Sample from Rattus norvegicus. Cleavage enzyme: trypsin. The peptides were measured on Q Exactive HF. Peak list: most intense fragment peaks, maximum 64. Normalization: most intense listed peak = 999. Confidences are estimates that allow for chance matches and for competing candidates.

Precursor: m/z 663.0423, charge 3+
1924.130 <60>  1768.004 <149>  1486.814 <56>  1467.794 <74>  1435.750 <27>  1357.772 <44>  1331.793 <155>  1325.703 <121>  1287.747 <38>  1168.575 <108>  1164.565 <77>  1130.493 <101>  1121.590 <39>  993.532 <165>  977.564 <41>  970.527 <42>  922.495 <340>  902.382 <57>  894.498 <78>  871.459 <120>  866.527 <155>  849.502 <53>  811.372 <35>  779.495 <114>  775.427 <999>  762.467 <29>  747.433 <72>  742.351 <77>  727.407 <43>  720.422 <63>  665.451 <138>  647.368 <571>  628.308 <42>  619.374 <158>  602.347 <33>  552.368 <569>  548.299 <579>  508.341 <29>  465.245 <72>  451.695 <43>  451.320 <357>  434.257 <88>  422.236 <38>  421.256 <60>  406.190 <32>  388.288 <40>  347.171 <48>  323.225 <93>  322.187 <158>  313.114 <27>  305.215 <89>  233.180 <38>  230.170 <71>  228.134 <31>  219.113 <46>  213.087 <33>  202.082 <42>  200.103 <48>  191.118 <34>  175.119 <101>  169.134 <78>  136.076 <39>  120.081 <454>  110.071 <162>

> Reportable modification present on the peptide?
Yes, the following: a TMTpro tag on the N-terminus and a TMTpro tag on K12.

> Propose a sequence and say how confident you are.
(+304.21)-ENVQFAQSNLTK(+304.21) (99%)

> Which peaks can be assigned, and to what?
775.427 -> b(4), 548.299 -> b(2), 647.368 -> b(3), 552.368 -> y(2), 120.081 -> imm. F, 451.320 -> y(1), 922.495 -> b(5), 993.532 -> b(6), 619.374 -> a(3), 866.527 -> y(5), 665.451 -> y(3), 779.495 -> y(4), 305.215 -> intact tag, 434.257 -> b(1), 894.498 -> a(5), 747.433 -> a(4), 849.502 -> y(5)-NH3, 347.171 -> internal QFA, 200.103 -> internal AQ, 219.113 -> internal FA, 202.082 -> internal SN, 977.564 -> y(6)-NH3, 1121.590 -> b(7), 191.118 -> internal FA-CO, 228.134 -> internal VQ, 762.467 -> y(4)-NH3, 1435.750 -> b(10)

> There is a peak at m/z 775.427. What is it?
The peak at m/z 775.427 is b(4): the first 4 residues (ENVQ), charge 1+.